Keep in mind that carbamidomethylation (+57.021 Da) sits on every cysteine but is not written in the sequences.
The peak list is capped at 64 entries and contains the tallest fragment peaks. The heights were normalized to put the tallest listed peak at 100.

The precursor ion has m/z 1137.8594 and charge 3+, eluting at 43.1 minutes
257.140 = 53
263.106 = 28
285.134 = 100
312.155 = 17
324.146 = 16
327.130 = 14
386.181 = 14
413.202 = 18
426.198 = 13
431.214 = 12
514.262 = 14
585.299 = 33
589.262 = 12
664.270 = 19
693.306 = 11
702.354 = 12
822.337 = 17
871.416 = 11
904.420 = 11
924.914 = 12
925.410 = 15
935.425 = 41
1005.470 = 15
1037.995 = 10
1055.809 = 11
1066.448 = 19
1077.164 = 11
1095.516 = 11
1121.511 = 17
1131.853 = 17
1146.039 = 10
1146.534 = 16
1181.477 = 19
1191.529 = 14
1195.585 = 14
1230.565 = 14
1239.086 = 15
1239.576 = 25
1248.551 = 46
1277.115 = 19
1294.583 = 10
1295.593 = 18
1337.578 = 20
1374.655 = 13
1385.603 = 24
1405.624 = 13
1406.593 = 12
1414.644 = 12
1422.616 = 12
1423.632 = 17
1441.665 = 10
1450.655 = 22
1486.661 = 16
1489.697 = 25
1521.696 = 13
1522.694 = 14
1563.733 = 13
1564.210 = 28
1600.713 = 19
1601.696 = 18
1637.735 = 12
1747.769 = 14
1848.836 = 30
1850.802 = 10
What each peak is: y4+ 514.262; y5+ 585.299; y8+ 904.420; y9+ 1005.470; y11+ 1191.529; y12+ 1248.551; y13+ 1385.603; y13++ 693.306; y14+ 1486.661; y15+ 1600.713; y16+ 1747.769; y17+ 1848.836; y17++ 924.914; y19++ 1037.995; y20++ 1095.516; y21++ 1146.039; y22++ 1239.086; y23++ 1295.593; y25++ 1374.655; y28++ 1564.210; y29++ 1637.735; b2+ 285.134; b3+ 386.181; b5+ 664.270; b7+ 822.337; b8+ 935.425; b9+ 1121.511; b11+ 1337.578; b12+ 1450.655; b13+ 1563.733; y22-NH3++ 1230.565; y26-NH3++ 1423.632; b25-NH3++ 1405.624; a2+ 257.140; parent-H2O+++ 1131.853; y17++ iso1 925.410; y21++ iso1 1146.534
Suggested sequence: HFTYDSALWTDLITFNTHGGETGFDAHETK
Est. probability: 0.99
Modified residues: none
Chemical formula: C154H215N39O50
Calculated monoisotopic mass: 3410.5480 Da
Mass error: +2.5 ppm
Explained intensity: 66%
Bonds covered: 21 of 29
Neutral mass: 3410.556 Da
Residues whose order the peaks leave open: Y4-D5, S6-A7, G20-E21, G23-D25, H27-K30

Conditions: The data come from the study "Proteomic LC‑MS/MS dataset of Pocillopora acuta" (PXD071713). Taxon: Pocillopora acuta. Sample details: material: whole larvae (pool of 10); time: stage 4 settler. Cleavage enzyme: trypsin. Instrument and fragmentation method: Q Exactive HF, HCD.